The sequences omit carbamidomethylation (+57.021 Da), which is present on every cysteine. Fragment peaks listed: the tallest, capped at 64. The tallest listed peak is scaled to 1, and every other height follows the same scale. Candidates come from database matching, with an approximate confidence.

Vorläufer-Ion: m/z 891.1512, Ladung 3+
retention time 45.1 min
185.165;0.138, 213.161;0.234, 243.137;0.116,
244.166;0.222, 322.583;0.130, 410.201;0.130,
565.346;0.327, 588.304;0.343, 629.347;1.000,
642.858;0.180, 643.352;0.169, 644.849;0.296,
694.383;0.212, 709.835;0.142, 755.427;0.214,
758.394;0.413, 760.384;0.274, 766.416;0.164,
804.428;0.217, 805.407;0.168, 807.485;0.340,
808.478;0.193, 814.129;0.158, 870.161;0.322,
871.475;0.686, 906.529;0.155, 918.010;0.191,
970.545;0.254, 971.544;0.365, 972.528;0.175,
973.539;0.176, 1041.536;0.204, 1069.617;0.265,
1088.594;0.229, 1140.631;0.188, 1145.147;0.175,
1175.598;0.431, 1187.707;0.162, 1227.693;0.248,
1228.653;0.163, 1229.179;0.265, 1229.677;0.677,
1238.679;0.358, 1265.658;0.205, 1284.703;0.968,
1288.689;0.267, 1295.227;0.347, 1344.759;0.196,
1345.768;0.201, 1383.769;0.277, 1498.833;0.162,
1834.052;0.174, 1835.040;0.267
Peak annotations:
m/z 244.166: y2 +PK
m/z 1069.617: y9
m/z 1140.631: y10 +A
m/z 1227.693: y11 +S
m/z 1284.703: y12 +G
m/z 642.858: y12^2
m/z 1383.769: y13 +V
m/z 1175.598: b11
m/z 588.304: b11^2
m/z 1288.689: b12 +L
m/z 644.849: b12^2
m/z 694.383: b13^2 +V
m/z 766.416: b15^2 +GS
m/z 804.428: y15-H2O^2
m/z 758.394: b7-NH3
Match: KM[Oxidation]GVELTSLAELVGSADFVTIHLPK, 0.90
Molecular formula: C120H199N29O37S
Theoretical neutral mass: 2670.4302 Da
Explained intensity: 32%
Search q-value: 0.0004
Protein: D-3-phosphoglycerate dehydrogenase (serA, A0A0D8FW32)
Observed mass: 2670.432 Da
Stretches of unproven order: K1-E11, D17-L23, P24-K25

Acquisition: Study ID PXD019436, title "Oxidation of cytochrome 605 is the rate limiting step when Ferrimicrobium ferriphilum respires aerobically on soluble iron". The biological source of the sample is Ferrimicrobium acidiphilum DSM 19497. The sample: strain: DSM 19497; material: cells. The proteins underwent trypsin digestion. Instrument and fragmentation method: Orbitrap Fusion, HCD.